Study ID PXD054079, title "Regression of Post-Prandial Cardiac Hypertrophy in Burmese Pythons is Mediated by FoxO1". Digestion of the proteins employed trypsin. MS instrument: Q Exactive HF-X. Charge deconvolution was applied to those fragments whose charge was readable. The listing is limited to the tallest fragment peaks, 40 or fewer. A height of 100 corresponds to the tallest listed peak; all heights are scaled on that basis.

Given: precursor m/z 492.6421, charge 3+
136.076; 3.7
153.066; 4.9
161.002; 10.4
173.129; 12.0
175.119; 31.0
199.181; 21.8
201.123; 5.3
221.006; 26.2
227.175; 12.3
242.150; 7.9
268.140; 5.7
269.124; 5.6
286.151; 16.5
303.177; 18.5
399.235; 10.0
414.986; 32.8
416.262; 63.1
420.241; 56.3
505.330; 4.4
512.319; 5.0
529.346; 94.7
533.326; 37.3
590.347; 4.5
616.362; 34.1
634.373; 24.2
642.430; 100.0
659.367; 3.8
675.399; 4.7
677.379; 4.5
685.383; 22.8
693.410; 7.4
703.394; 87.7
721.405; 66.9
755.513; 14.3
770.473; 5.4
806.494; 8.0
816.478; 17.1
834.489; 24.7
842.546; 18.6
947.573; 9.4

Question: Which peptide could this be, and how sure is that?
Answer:
1. [+304.2071]-DLTSILILQR	high

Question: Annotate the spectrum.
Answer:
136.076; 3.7 [?]
153.066; 4.9 [?]
161.002; 10.4 [?]
173.129; 12.0 [int. SI-CO]
175.119; 31.0 [y1]
199.181; 21.8 [int. IL-CO]
201.123; 5.3 [int. SI]
221.006; 26.2 [?]
227.175; 12.3 [int. IL]
242.150; 7.9 [int. LQ]
268.140; 5.7 [?]
269.124; 5.6 [?]
286.151; 16.5 [y2-NH3]
303.177; 18.5 [y2]
399.235; 10.0 [y3-NH3]
414.986; 32.8 [?]
416.262; 63.1 [y3]
420.241; 56.3 [b1]
505.330; 4.4 [a2]
512.319; 5.0 [y4-NH3]
529.346; 94.7 [y4]
533.326; 37.3 [b2]
590.347; 4.5 [?]
616.362; 34.1 [b3-H2O]
634.373; 24.2 [b3]
642.430; 100.0 [y5]
659.367; 3.8 [?]
675.399; 4.7 [?]
677.379; 4.5 [?]
685.383; 22.8 [?]
693.410; 7.4 [a4]
703.394; 87.7 [b4-H2O]
721.405; 66.9 [b4]
755.513; 14.3 [y6]
770.473; 5.4 [?]
806.494; 8.0 [a5]
816.478; 17.1 [b5-H2O]
834.489; 24.7 [b5]
842.546; 18.6 [y7]
947.573; 9.4 [b6]